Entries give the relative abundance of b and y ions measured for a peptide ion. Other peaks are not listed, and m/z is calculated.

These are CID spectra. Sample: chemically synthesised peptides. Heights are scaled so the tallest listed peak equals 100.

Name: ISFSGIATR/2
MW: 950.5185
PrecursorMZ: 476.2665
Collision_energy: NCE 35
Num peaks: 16
175.119 2 y1
201.123 32 b2
276.167 11 y2
347.204 35 y3
348.192 8 b3
376.208 31 y7^2+
419.725 2 y8^2+
435.224 19 b4
460.288 14 y4
492.245 4 b5
517.309 52 y5
604.341 51 y6
605.329 22 b6
676.366 4 b7
751.410 100 y7
838.442 27 y8

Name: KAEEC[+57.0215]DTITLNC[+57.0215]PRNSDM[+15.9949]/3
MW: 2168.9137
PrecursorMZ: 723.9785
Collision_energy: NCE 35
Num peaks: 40
281.080 5 y2
309.631 2 b5^2+
329.182 5 b3
368.112 16 y3
417.669 3 b7^2+
448.173 12 y7^2+
458.225 6 b4
474.211 4 b8^2+
482.155 4 y4
505.195 16 y8^2+
524.734 15 b9^2+
561.737 17 y9^2+
581.276 13 b10^2+
612.261 30 y10^2+
618.255 6 b5
638.256 38 y5
668.803 8 y11^2+
718.313 6 b12^2+
733.282 4 b6
735.309 86 y6
776.840 1 y13^2+
834.330 12 b7
844.890 20 b14^2+
856.855 3 y14^2+
895.340 38 y7
901.912 26 b15^2+
921.377 3 y15^2+
945.428 27 b16^2+
947.414 37 b8
985.898 4 y16^2+
1002.941 100 b17^2+
1009.383 46 y8
1021.417 4 y17^2+
1048.462 18 b9
1122.467 5 y9
1161.546 14 b10
1223.514 6 y10
1275.589 7 b11
1435.619 4 b12
1437.646 1 y12

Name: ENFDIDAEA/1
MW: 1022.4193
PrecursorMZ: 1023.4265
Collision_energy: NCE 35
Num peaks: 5
506.188 3 b4
619.272 9 b5
734.299 13 b6
805.336 35 b7
934.379 100 b8